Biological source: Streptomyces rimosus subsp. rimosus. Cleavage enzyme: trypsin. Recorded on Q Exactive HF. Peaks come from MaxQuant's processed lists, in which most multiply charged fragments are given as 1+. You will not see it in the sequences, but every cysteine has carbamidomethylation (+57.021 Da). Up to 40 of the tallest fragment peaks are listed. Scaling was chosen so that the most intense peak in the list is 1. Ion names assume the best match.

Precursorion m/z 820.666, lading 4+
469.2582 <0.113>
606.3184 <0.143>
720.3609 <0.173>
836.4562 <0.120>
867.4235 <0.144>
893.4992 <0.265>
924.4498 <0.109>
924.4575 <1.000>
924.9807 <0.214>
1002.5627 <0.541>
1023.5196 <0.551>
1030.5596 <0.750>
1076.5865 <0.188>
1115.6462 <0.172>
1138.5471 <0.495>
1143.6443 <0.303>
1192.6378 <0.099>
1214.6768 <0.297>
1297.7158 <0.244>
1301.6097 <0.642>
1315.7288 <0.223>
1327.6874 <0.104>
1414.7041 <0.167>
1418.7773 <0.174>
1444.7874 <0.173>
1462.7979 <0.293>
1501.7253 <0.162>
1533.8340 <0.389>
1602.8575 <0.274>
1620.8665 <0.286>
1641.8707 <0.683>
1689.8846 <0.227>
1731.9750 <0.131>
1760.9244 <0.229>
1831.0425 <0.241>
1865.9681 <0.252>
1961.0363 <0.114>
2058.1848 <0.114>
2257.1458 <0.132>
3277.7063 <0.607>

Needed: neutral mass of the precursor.
3278.635 Da; that is (m/z − 1.00728) times 4.

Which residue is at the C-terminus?
R, that is, arginine.

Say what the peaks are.
y_3 (469.2582) | y_4 (606.3184) | y_5 (720.3609) | y_6 (867.4235) | y_7 (924.4498) | y_8 (1023.5196) | y_9 (1138.5471) | y_10 (1301.6097) | y_11 (1414.7041) | y_12 (1501.7253) | b_10 (893.4992) | b_11 (1030.5596) | b_12 (1143.6443) | b_13 (1214.6768) | b_14 (1315.7288) | b_15 (1462.7979) | b_16 (1533.8340) | b_17 (1620.8665) | b_20 (1865.9681) | b_23 (2257.1458) | b_14-H2O (1297.7158) | b_15-H2O (1444.7874) | b_17-H2O (1602.8575) | b_18-H2O (1689.8846) | b_19-H2O (1760.9244) | b_20-NH3++ (924.9807) | b_21-H2O (1961.0363) | a_11 (1002.5627) | a_12 (1115.6462)

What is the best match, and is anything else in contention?
AQRPGIGVGGHIATFASSASLYDVGFNHFFR
Assignment confidence: 0.99
Other possibilities: n/a

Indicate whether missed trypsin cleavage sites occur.
Missed sites: 0.

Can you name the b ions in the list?
b10, b11, b12, b13, b14, b15, b16, b17, b20 and b23.

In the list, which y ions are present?
y3, y4, y5, y6, y7, y8, y9, y10, y11 and y12.

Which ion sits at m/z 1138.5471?
m/z 1138.5471 is identified as y_9, representing the last 9 residues (DVGFNHFFR), charge 1+.